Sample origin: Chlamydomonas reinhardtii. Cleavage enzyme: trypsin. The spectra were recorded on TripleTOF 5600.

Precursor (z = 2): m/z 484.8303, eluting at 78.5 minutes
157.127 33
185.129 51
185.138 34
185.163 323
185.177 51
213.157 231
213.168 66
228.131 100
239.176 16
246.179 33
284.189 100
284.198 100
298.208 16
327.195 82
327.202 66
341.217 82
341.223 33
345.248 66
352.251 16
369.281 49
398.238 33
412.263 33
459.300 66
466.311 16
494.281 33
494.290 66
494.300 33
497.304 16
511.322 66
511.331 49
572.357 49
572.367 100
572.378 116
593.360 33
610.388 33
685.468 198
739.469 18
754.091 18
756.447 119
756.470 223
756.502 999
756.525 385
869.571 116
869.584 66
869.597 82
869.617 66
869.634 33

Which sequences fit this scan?
VLALLNVVK
Confidence in the match: firm, 99%

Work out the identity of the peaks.
y2 = 246.179, y3 = 345.248, y4 = 459.300, y5 = 572.378, y6 = 685.468, y7 = 756.502, y8 = 869.584, b2 = 213.157, b3 = 284.198, y7-NH3 = 739.469, a2 = 185.163, internal LA = 185.129, internal LNV = 327.202, internal LLN = 341.217

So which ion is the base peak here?
m/z 756.502 is assigned as y7, that is, the last 7 residues (ALLNVVK), charge 1+.